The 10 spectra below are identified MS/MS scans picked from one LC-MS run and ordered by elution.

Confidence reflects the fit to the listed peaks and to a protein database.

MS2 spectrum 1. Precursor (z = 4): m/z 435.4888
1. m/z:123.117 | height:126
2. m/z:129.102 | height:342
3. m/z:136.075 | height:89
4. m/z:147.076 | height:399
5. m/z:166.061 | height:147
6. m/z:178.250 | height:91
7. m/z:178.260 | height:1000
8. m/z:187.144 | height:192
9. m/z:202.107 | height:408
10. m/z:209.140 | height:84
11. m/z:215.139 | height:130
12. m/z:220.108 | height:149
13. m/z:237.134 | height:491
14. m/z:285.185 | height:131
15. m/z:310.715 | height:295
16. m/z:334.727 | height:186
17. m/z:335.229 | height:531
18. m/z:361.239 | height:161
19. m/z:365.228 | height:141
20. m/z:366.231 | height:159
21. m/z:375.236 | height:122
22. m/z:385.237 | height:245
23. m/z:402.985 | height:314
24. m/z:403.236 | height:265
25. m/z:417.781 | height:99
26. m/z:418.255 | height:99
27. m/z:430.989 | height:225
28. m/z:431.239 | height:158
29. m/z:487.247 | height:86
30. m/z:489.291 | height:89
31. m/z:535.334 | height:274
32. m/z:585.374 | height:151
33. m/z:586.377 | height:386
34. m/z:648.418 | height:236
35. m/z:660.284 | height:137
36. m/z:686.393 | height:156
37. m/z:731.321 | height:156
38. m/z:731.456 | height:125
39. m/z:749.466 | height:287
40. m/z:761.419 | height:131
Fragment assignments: 147.076: y2 | 237.134: b2 | 365.228: b3 | 535.334: b5 | 648.418: b6 | 749.466: b7 | 375.236: b7++ | 489.291: b9++ | 761.419: b14++ | 418.255: b4-H2O | 731.456: b7-H2O | 366.231: b7-H2O++ | 209.140: a2 | 430.989: precursor-H2O++++ | 431.239: precursor-H2O++++ 13C
Call: VHKAVLTIDEKGTEAAG
Probability correct: 99%
Alternative assignments: nothing close
Calculated monoisotopic mass: 1737.9261 Da; Matched intensity: 34%; Taxon: Homo sapiens; Order not fixed by the main ion series: V1-H2, A4-V5, I8-D9, E10-E14, A16-G17

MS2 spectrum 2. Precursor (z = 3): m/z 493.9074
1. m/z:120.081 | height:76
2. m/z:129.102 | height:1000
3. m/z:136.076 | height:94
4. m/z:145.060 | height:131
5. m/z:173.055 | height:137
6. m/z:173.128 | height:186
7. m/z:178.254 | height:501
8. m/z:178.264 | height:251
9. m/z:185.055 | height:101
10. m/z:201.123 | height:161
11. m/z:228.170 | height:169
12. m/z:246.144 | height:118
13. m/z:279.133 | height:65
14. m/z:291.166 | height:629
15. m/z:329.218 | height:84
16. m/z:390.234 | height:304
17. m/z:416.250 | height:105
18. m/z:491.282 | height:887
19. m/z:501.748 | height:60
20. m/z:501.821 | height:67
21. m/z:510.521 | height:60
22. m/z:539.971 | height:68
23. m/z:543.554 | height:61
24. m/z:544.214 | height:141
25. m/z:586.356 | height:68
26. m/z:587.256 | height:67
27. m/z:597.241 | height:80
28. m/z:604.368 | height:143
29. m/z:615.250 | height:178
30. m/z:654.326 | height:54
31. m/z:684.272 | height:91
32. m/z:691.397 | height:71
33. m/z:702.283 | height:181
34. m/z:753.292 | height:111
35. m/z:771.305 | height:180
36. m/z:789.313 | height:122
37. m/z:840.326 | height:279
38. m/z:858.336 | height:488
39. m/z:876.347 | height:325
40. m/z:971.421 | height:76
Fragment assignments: 291.166: y3 | 390.234: y4 | 491.282: y5 | 246.144: y5++ | 604.368: y6 | 691.397: y7 | 654.326: y13++ | 173.055: b2 | 544.214: b5 | 615.250: b6 | 702.283: b7 | 789.313: b8 | 876.347: b9 | 586.356: y6-H2O | 597.241: b6-H2O | 684.272: b7-H2O | 771.305: b8-H2O | 858.336: b9-H2O | 971.421: b10-H2O | 145.060: a2 | 587.256: a6 | 173.128: SL-CO internal | 201.123: SL internal | 228.170: VK internal | 329.218: TVK internal | 416.250: TVKS internal | 120.081: F immonium
Call: DGSFHASSSLTVKSG
Probability correct: 99%
Alternative assignments: nothing close
Calculated monoisotopic mass: 1478.7001 Da; Matched intensity: 66%; Taxon: Homo sapiens; Order not fixed by the main ion series: D1-G2, S3-H5, K13-G15

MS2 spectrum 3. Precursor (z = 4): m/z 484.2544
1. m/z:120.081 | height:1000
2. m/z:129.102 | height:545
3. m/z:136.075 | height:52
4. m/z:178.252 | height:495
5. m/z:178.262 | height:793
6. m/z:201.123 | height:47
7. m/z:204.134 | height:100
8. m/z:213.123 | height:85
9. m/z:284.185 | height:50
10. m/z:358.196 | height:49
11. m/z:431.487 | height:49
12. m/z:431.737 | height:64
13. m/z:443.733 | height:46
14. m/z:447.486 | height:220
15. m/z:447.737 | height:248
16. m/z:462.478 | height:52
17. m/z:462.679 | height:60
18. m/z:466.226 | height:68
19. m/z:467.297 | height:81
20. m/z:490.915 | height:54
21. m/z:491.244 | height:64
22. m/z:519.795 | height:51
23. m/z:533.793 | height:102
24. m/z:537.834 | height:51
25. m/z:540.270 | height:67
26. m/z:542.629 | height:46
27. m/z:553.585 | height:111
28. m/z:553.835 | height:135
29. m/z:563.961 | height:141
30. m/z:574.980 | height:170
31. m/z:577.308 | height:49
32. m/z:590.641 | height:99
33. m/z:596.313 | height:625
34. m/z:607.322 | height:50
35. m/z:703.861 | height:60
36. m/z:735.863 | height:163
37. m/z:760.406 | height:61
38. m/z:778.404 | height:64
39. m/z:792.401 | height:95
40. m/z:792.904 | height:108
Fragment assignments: 204.134: y2 | 563.961: y14+++ | 596.313: y15+++ | 447.486: y15++++ | 431.737: b7++ | 607.322: b10++ | 490.915: b12+++ | 120.081: F immonium | 447.737: y15++++ 13C
Call: FPGREFKITHQEM[Oxidation]IKG
Probability correct: 90%
Alternative assignments: nothing close
Calculated monoisotopic mass: 1932.9880 Da; Matched intensity: 39%; Taxon: Homo sapiens; Order not fixed by the main ion series: G3-K7, I8-H10, Q11-E12, M13-I14, K15-G16

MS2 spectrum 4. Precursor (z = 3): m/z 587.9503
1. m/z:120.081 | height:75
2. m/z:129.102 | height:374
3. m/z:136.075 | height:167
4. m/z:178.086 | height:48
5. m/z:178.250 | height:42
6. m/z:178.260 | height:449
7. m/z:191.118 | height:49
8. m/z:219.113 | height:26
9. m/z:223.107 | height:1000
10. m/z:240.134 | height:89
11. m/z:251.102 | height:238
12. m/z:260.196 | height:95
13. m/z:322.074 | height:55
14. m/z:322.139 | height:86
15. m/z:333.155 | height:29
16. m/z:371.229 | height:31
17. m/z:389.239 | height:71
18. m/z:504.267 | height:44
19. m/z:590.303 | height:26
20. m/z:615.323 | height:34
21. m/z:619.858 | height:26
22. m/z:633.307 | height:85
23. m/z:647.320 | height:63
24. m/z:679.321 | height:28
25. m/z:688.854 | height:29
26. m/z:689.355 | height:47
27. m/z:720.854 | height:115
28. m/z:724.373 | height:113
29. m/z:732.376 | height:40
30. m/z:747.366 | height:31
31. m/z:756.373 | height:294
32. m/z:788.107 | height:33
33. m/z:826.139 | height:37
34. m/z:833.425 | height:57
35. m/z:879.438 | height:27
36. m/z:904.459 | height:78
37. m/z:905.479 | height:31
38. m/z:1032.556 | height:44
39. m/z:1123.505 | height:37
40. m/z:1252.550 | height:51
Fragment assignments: 260.196: y2 | 389.239: y3 | 504.267: y4 | 633.307: y5 | 732.376: y6 | 833.425: y7 | 904.459: y8 | 1032.556: y9 | 590.303: y10++ | 647.320: y11++ | 720.854: y12++ | 756.373: y13++ | 251.102: b2 | 322.139: b3 | 371.229: y3-H2O | 615.323: y11-CH4SO++ | 688.854: y12-CH4SO++ | 724.373: y13-CH4SO++ | 747.366: y13-H2O++ | 223.107: a2 | 191.118: AF-CO internal | 219.113: AF internal | 333.155: AFN internal | 120.081: F immonium | 136.075: Y immonium | 689.355: y12-CH4SO++ 13C
Call: SYAFNM[Oxidation]KATVEDEKL
Probability correct: 99%
Alternative assignments: nothing close
Calculated monoisotopic mass: 1760.8291 Da; Matched intensity: 69%; Taxon: Homo sapiens; Order not fixed by the main ion series: S1-Y2, K14-L15

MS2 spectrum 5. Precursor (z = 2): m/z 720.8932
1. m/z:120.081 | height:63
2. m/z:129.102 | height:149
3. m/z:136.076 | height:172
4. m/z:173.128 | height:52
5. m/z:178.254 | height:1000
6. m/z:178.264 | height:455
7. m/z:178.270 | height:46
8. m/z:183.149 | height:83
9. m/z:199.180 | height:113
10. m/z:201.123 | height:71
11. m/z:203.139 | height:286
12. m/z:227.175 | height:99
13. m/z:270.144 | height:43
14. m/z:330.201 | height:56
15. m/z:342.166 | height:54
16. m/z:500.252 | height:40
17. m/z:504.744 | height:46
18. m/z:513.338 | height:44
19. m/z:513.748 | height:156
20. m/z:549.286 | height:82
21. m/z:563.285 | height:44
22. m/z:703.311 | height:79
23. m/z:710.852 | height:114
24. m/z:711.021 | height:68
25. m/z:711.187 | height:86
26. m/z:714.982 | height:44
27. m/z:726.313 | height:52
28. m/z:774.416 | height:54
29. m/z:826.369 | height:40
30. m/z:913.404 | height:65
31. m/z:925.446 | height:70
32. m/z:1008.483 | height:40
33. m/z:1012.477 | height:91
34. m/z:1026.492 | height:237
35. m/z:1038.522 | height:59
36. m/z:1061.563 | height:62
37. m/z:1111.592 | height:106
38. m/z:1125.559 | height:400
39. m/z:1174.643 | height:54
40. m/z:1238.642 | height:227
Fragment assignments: 203.139: y2 | 201.123: b2 | 726.313: b6 | 1026.492: b9 | 513.748: b9++ | 1125.559: b10 | 563.285: b10++ | 1238.642: b11 | 270.144: b3-H2O | 1008.483: b9-H2O | 504.744: b9-H2O++ | 1061.563: b10-CH4SO | 1174.643: b11-CH4SO | 173.128: a2 | 136.076: Y immonium
Call: ISSM[Oxidation]YQTKAVIIA
Probability correct: 90%
Alternative assignments: nothing close
Calculated monoisotopic mass: 1439.7694 Da; Matched intensity: 38%; Taxon: Homo sapiens; Order not fixed by the main ion series: I1-S2, S3-Q6, T7-A9, I12-A13

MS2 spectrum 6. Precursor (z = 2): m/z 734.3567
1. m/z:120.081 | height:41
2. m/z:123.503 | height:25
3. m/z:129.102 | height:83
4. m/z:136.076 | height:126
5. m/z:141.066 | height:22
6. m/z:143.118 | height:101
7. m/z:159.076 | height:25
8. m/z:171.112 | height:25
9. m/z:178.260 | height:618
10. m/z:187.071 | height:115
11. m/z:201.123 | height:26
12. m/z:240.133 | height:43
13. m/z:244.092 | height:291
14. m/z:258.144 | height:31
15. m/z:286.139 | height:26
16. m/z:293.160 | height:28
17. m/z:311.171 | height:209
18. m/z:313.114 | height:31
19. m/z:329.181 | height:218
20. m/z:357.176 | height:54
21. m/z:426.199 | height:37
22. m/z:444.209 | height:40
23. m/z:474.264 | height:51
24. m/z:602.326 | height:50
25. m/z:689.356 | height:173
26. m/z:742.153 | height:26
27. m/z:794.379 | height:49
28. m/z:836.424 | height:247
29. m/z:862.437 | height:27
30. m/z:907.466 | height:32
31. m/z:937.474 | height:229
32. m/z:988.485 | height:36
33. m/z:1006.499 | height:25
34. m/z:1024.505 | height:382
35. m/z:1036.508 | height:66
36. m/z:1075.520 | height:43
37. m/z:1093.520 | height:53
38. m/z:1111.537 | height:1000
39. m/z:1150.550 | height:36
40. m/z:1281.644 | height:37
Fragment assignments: 474.264: y4 | 602.326: y5 | 689.356: y6 | 836.424: y7 | 937.474: y8 | 1024.505: y9 | 1111.537: y10 | 1281.644: y12 | 187.071: b2 | 244.092: b3 | 357.176: b4 | 444.209: b5 | 1150.550: b11 | 1006.499: y9-H2O | 1093.520: y10-H2O | 426.199: b5-H2O | 159.076: a2 | 329.181: a4 | 143.118: GI-CO internal | 171.112: GI internal | 201.123: IS internal | 240.133: GIS-H2O internal | 258.144: GIS internal | 286.139: DGI internal | 120.081: F immonium
Call: ADGISSTFSQRIEG
Probability correct: 99%
Alternative assignments: nothing close
Calculated monoisotopic mass: 1466.7001 Da; Matched intensity: 70%; Taxon: Homo sapiens; Order not fixed by the main ion series: A1-D2, I12-G14

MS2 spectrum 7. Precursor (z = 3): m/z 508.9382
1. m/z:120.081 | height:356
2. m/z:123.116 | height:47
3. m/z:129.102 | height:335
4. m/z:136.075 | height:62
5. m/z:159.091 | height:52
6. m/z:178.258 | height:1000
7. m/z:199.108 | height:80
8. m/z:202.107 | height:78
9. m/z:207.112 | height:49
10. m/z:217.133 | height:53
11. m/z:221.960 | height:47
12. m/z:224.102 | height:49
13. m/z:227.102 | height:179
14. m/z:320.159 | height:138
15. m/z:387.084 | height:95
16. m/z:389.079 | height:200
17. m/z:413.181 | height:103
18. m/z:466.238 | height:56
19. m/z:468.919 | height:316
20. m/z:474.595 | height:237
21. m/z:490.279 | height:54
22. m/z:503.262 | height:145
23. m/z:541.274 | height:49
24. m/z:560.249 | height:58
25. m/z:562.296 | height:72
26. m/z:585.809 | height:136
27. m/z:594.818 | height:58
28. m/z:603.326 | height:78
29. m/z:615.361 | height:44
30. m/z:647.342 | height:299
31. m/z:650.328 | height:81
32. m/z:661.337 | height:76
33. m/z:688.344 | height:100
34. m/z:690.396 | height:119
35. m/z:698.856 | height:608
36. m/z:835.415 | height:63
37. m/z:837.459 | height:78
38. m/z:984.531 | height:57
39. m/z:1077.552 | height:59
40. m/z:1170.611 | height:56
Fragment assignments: 320.159: y3 | 562.296: y5 | 690.396: y6 | 837.459: y7 | 984.531: y8 | 1170.611: y9 | 585.809: y9++ | 650.328: y10++ | 698.856: y11++ | 466.238: y11+++ | 541.274: b4 | 688.344: b5 | 835.415: b6 | 603.326: b9++ | 594.818: b9-NH3++ | 503.262: precursor-NH3+++ | 413.181: PEW internal | 560.249: PEWF internal | 120.081: F immonium | 159.091: W immonium
Call: KPEWFFKKNPFG
Probability correct: 99%
Alternative assignments: nothing close
Calculated monoisotopic mass: 1523.7925 Da; Matched intensity: 42%; Taxon: Homo sapiens; Order not fixed by the main ion series: K8-N9, P10-G12

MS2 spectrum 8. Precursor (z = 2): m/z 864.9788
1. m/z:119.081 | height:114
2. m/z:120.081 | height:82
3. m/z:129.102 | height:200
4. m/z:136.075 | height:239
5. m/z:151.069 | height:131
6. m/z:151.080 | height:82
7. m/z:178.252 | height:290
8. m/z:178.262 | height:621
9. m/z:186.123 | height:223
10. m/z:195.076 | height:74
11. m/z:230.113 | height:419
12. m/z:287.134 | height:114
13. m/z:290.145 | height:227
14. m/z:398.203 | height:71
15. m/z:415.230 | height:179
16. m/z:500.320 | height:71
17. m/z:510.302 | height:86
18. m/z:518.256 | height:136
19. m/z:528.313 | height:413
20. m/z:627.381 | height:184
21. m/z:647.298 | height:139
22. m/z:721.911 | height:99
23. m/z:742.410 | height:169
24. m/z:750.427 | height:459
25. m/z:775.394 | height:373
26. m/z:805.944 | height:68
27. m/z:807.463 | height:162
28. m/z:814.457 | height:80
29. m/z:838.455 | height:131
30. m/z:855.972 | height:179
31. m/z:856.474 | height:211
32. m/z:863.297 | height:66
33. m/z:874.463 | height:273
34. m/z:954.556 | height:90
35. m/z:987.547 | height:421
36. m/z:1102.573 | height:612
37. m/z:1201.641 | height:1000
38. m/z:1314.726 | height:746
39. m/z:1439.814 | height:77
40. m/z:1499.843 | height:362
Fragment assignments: 290.145: y2 | 518.256: y4 | 647.298: y5 | 775.394: y6 | 874.463: y7 | 987.547: y8 | 1102.573: y9 | 1201.641: y10 | 1314.726: y11 | 721.911: y12++ | 1499.843: y13 | 750.427: y13++ | 814.457: y14++ | 230.113: b2 | 287.134: b3 | 415.230: b4 | 528.313: b5 | 627.381: b6 | 742.410: b7 | 954.556: b9 | 1439.814: b13 | 805.944: y14-NH3++ | 398.203: b4-NH3 | 510.302: b5-H2O | 500.320: a5 | 855.972: precursor-H2O++ | 186.123: GK internal | 856.474: precursor-H2O++ 13C
Call: TQGKIVDLVKELDRD
Probability correct: 99%
Alternative assignments: nothing close
Calculated monoisotopic mass: 1727.9418 Da; Matched intensity: 77%; Taxon: Homo sapiens; Order not fixed by the main ion series: L12-D13, R14-D15

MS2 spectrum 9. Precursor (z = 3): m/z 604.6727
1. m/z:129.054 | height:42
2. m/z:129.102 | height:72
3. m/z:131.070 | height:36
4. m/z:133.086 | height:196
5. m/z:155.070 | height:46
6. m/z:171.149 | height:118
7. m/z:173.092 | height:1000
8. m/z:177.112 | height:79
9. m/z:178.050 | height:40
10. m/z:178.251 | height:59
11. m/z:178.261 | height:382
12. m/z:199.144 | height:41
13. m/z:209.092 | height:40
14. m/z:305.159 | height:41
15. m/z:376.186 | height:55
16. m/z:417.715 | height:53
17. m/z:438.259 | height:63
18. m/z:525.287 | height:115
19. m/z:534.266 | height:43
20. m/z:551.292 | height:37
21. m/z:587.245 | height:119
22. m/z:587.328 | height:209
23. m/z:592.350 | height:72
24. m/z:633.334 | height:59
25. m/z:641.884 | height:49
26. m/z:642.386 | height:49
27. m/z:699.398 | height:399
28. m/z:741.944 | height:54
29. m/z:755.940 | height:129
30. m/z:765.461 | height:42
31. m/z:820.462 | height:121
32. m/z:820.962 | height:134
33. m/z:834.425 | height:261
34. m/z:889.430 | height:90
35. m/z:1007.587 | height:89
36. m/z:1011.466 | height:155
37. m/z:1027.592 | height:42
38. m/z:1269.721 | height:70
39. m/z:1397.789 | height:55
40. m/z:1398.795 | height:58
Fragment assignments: 173.092: y2 | 534.266: b5 | 633.334: b6 | 592.350: b11++ | 641.884: b12++ | 1397.789: b13 | 699.398: b13++ | 755.940: b14++ | 820.462: b15++ | 642.386: b12++ 13C | 820.962: b15++ 13C | 1398.795: b13 13C
Call: AGNKYVPRAILVDLEPG
Probability correct: 90%
Alternative assignments: nothing close
Calculated monoisotopic mass: 1810.9941 Da; Matched intensity: 45%; Taxon: Homo sapiens; Order not fixed by the main ion series: A1-Y5, P7-L11, P16-G17

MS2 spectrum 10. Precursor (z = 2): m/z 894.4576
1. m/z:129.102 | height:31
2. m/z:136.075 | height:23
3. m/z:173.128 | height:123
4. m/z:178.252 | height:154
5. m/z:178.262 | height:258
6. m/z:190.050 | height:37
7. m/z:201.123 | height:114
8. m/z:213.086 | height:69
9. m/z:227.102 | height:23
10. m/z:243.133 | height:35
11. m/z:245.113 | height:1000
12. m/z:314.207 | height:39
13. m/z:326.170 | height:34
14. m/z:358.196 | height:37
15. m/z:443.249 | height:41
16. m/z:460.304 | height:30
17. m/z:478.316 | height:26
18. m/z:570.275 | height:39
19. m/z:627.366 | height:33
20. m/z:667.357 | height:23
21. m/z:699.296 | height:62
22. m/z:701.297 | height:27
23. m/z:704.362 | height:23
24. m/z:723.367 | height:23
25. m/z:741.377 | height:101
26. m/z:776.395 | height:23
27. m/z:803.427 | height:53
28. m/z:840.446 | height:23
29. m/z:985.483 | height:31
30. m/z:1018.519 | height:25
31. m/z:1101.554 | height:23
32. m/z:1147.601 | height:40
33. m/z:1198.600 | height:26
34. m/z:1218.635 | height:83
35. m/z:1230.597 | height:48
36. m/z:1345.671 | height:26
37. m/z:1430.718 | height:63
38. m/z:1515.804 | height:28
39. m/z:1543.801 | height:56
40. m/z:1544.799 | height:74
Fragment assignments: 245.113: y2 | 358.196: y3 | 570.275: y5 | 985.483: y9 | 1198.600: y11 | 1345.671: y12 | 201.123: b2 | 314.207: b3 | 443.249: b4 | 704.362: b6 | 803.427: b7 | 1147.601: b10 | 1218.635: b11 | 1430.718: b13 | 1543.801: b14 | 227.102: y2-H2O | 173.128: a2 | 1515.804: a14 | 213.086: PD internal | 243.133: LE internal | 326.170: PDL internal | 1544.799: b14 13C
Call: TVLEFNVKTDAPDLPE
Probability correct: 99%
Alternative assignments: nothing close
Calculated monoisotopic mass: 1786.8989 Da; Matched intensity: 68%; Taxon: Homo sapiens; Order not fixed by the main ion series: T1-V2, K8-D10, P12-D13, P15-E16

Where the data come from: In terms of species, the sample is from Homo sapiens. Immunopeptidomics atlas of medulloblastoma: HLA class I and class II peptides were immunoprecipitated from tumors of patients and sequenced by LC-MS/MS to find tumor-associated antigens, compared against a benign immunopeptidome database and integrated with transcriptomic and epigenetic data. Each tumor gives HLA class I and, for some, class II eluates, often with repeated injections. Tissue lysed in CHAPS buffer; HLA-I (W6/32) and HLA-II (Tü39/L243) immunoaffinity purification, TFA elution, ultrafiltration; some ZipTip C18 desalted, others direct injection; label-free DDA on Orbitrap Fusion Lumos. Recorded for this sample: material: brain tumor tissue; clinical group: medulloblastoma; extract: HLA class II immunoprecipitation (Tü39 and L243). No protease step here; the peptides were measured undigested. These are HCD spectra acquired on Orbitrap Fusion Lumos.